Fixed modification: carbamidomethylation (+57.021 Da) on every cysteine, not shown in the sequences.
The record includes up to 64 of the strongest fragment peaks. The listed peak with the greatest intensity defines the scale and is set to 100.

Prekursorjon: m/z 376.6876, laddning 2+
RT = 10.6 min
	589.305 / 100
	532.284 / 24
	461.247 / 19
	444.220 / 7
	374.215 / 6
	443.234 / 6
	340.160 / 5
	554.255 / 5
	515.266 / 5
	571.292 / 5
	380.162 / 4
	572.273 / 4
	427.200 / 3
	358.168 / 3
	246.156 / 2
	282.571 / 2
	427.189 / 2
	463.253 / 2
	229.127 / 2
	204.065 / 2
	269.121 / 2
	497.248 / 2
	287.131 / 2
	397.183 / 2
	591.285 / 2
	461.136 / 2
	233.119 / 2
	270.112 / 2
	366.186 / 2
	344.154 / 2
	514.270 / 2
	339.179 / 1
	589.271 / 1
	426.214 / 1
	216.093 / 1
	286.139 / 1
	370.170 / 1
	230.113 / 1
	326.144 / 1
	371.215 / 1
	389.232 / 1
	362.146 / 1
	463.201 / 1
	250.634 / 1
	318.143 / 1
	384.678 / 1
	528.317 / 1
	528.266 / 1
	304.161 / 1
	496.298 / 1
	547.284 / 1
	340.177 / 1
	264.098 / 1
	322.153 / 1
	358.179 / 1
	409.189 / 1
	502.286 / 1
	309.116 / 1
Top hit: YGASQAR
Confidence: 0.99
Molecular formula: C31H49N11O11
Monoisotopic mass: 751.3613 Da
Intensity explained: 68%
Bond coverage: 5 of 6
Observed mass: 751.361 Da
Order not shown by the fragments: A6-R7
Peak labels:
229.127 → y2-17
246.156 → y2
344.154 → GASQ internal
374.215 → y3
443.234 → y4-18
444.220 → y4-17
461.247 → y4
514.270 → y5-18
532.284 → y5
571.292 → y6-18
589.305 → y6

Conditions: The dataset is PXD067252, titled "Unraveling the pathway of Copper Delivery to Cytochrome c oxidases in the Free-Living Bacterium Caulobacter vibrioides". The sample analysed here came from Caulobacter vibrioides NA1000. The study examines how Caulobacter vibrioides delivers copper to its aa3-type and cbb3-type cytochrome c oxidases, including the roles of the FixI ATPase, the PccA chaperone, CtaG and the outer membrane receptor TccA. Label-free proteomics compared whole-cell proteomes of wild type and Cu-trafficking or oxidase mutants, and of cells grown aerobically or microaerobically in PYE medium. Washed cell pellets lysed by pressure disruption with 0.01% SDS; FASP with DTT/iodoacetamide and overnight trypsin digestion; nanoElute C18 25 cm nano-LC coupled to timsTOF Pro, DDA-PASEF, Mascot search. Recorded for this sample: strain: NA1000; material: whole cells. The protein sample was treated with trypsin for digestion. The experiment used timsTOF Pro as its mass spectrometer.